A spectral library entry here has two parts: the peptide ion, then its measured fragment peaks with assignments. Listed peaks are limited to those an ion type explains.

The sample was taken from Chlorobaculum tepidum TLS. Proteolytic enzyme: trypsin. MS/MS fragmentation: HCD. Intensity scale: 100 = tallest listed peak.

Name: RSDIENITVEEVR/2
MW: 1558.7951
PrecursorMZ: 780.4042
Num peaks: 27
201.123 12 int(TV)
227.115 6 b_2-NH3
274.187 86 y_2
359.168 53 b_3
403.230 14 y_3
456.233 13 b_8-H2O++
584.267 8 b_5-NH3
601.295 15 b_5
715.337 20 b_6
732.390 13 y_6
771.400 18 parent-H2O++
771.892 100 parent-NH3++
800.422 9 a_7
828.424 15 b_7
911.457 13 b_8-H2O
929.470 17 b_8
959.521 18 y_8
1000.541 15 a_9
1028.540 14 b_9
1088.557 17 y_9
1157.580 24 b_10
1201.641 52 y_10
1258.629 20 a_11
1269.602 11 b_11-NH3
1286.622 67 b_11
1316.668 10 y_11
1403.707 17 y_12
How sure: very high